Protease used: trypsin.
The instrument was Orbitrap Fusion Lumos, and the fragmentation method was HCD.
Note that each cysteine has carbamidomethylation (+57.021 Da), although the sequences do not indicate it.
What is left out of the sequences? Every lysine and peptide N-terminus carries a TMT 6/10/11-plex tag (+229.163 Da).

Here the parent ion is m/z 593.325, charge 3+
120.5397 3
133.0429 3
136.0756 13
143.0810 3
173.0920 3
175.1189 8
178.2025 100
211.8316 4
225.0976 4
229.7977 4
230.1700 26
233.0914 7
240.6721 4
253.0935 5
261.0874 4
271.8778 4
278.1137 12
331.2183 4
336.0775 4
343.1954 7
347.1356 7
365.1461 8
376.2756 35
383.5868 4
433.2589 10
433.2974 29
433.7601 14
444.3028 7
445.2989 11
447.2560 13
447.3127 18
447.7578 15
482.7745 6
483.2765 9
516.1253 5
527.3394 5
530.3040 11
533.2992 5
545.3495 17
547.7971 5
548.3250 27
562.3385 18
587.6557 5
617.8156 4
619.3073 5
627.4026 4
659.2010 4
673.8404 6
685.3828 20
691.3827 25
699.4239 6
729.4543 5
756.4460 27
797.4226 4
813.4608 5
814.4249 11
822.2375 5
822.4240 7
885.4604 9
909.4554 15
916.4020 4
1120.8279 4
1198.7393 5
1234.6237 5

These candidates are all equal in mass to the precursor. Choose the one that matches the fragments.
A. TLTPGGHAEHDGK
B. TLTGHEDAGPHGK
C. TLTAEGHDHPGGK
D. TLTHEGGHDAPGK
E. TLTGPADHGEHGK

(A)
Matches (b and y ions) = 14 for A, 5 for B, 5 for C, 5 for D and 6 for E.

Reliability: almost certain, 99%
Peaks accounted for: [(230.1700, "cleaved tag"), (331.2183, "b1"), (343.1954, "y4(2+)"), (376.2756, "y1"), (433.2974, "y2"), (444.3028, "b2"), (447.2560, "b7(2+)"), (482.7745, "b8(2+)"), (527.3394, "b3-H2O"), (545.3495, "b3"), (548.3250, "y3"), (685.3828, "y4"), (699.4239, "b5"), (756.4460, "b6"), (814.4249, "y5"), (885.4604, "y6")]